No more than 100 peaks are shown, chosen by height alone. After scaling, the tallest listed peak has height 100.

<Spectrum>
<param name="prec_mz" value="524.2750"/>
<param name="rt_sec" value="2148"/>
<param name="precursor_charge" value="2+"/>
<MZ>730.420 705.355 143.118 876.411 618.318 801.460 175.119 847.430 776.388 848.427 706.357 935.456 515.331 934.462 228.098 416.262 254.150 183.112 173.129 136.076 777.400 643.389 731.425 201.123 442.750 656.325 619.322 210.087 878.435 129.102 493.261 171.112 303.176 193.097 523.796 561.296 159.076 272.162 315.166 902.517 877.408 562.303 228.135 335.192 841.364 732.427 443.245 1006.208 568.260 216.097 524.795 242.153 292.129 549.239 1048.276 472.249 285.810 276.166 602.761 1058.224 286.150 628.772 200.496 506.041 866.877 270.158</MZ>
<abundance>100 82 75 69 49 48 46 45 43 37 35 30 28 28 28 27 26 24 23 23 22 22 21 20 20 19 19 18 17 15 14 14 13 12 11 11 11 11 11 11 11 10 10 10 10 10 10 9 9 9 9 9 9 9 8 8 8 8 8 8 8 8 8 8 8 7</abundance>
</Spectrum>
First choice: LSAASGGTLDR
Certainty: 99%
Other possibilities: none in contention
PTMs: none | Calculated monoisotopic mass: 1046.5356 Da | Backbone bonds with an ion: 7 of 10 | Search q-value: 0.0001 | Organism: Mus musculus | Measured neutral mass: 1046.535 Da
Explained peaks:
705.36 → y(7)+
618.32 → y(6)+
175.12 → y(1)+
847.43 → y(9)+
776.39 → y(8)+
848.43 → y(9)+ isotope
706.36 → y(7)+ isotope
934.46 → y(10)+
254.15 → b(3)-H2O+
183.11 → b(2)-H2O+
173.13 → a(2)+
201.12 → b(2)+
619.32 → y(6)+ isotope
561.30 → y(5)+
272.16 → b(3)+
216.10 → int(ASG)
Likely co-fragmented peptide: GSTASQVLQR, 2+, precursor 523.78. Ions: y(2)+ 303.18, y(3)+ 416.26, y(4)+ 515.33, y(5)+ 643.39, y(6)+ 730.42, y(7)+ 801.46

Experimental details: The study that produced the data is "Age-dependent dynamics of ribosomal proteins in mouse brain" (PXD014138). In terms of species, the sample is from Mus musculus. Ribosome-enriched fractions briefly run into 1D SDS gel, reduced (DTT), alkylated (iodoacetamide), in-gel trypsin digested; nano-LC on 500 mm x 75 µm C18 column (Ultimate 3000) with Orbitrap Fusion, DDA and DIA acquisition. Sample conditions: strain: CD-1 IGS. Cleavage enzyme: trypsin. Mass spectrometer: Orbitrap Fusion.